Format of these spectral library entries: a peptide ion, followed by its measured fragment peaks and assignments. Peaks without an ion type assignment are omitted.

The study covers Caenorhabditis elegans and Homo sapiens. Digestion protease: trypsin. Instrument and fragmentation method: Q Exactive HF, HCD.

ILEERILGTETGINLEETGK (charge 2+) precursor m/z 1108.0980
186.124 ... 145 = y2-H2O
199.180 ... 162 = a2
200.140 ... 94 = int(IN-CO)
204.135 ... 594 = y2
227.176 ... 123 = b2
228.134 ... 212 = int(IN)
243.134 ... 94 = int(LE)
259.094 ... 72 = int(EE)
287.173 ... 93 = y3-H2O
305.182 ... 999 = y3
357.179 ... 106 = int(NLE)
386.204 ... 70 = int(TGIN)
416.215 ... 297 = y4-H2O
434.224 ... 644 = y4
545.259 ... 137 = y5-H2O
563.267 ... 431 = y5
624.333 ... 81 = b5-NH3
641.364 ... 188 = b5
647.855 ... 119 = b12-H2O^2+
656.859 ... 91 = b12^2+
676.351 ... 189 = y6
754.454 ... 145 = b6
770.422 ... 95 = b14^2+
790.393 ... 380 = y7
826.969 ... 110 = b15^2+
839.539 ... 88 = a7
865.969 ... 120 = y16^2+
867.532 ... 482 = b7
924.555 ... 114 = b8
930.489 ... 202 = y17^2+
960.499 ... 89 = y9
1025.603 ... 87 = b9
1061.533 ... 149 = y10
1099.091 ... 319 = parent-H2O^2+
1099.586 ... 500 = parent-NH3^2+
1154.646 ... 300 = b10
1255.694 ... 167 = b11
1312.710 ... 294 = b12
1348.659 ... 191 = y13
1425.790 ... 476 = b13
1461.741 ... 95 = y14
1539.848 ... 309 = b14
1624.926 ... 220 = a15
1652.912 ... 199 = b15
1781.976 ... 329 = b16
1911.005 ... 310 = b17
1984.070 ... 79 = a18
2012.041 ... 102 = b18
Est. probability: 0.99